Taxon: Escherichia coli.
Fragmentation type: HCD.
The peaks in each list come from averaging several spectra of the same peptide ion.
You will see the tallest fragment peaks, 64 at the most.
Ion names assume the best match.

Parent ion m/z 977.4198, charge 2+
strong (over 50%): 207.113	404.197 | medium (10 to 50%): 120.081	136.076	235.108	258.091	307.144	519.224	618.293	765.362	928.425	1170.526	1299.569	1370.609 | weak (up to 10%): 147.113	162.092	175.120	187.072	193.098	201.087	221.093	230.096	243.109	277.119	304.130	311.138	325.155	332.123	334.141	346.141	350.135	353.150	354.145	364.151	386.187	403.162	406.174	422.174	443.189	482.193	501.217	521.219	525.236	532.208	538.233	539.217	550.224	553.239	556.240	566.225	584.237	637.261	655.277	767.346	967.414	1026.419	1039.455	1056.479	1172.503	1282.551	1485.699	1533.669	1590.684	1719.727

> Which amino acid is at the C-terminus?
Lysine (K)

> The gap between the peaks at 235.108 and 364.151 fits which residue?
Spacing 129.043 -> glutamate (E), residue mass 129.043.

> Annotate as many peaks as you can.
120.081	imm. F
136.076	imm. Y
147.113	y1
187.072	internal EG
193.098	internal GY-CO
201.087	internal AE
207.113	a2
221.093	internal GY
230.096	internal PC(+57.02)-CO
235.108	b2
243.109	internal NQ
258.091	internal PC(+57.02)
277.119	internal FE
307.144	y2
311.138	internal YF
332.123	internal EGY-H2O
334.141	internal FEG
346.141	b3-H2O
350.135	internal EGY
364.151	b3
386.187	y3-H2O
403.162	b4-H2O
404.197	y3
406.174	internal NQY
443.189	internal AENQ
501.217	y4-H2O
519.224	y4
525.236	internal YFVD
553.239	internal NQYF
556.240	a5
566.225	b5-H2O
584.237	b5
618.293	y5
637.261	b6-H2O
655.277	b6
765.362	y6
767.346	y12++
928.425	y7
1026.419	b9
1039.455	y8-NH3
1056.479	y8
1170.526	y9
1282.551	y10-NH3
1299.569	y10
1370.609	y11
1533.669	y12
1590.684	y13
1719.727	y14

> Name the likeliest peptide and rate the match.
SFEGYAENQYFVDPC(+57.02)K
Certainty: almost certain

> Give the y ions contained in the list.
y1, y2, y3, y4, y5, y6, y7, y8, y9, y10, y11, y12, y13 and y14.

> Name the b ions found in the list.
b2, b3, b5, b6 and b9.